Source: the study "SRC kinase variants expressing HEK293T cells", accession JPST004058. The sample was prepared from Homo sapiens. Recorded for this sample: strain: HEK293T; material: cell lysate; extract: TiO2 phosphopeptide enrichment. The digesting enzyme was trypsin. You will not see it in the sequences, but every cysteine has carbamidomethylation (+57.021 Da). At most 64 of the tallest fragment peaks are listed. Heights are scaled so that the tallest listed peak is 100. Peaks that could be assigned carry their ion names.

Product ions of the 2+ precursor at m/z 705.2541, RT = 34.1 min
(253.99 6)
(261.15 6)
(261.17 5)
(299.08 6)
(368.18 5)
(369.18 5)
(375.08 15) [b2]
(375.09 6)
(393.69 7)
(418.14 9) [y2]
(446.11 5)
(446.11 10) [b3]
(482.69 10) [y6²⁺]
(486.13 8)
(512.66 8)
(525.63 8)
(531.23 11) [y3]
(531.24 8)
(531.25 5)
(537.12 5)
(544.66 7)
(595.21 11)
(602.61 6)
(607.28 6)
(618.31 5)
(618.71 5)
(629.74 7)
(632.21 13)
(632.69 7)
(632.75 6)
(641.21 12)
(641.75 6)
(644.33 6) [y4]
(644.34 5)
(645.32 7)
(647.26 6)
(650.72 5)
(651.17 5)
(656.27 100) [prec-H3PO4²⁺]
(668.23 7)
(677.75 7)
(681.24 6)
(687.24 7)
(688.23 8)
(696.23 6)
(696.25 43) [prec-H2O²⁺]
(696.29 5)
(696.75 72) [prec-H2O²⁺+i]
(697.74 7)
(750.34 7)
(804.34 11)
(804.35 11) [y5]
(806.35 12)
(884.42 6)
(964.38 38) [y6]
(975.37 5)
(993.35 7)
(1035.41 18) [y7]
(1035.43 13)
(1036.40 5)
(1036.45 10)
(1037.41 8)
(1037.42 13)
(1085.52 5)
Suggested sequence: Y(ph)MACCLLY(ph)R
Confidence: strong
PTMs: phosphorylation on Y1 and phosphorylation on Y8
Formula: C54H86N14O20P2S3
Monoisotopic mass: 1408.4780 Da
Mass error: +11.1 ppm
Precursor neutral mass: 1408.494 Da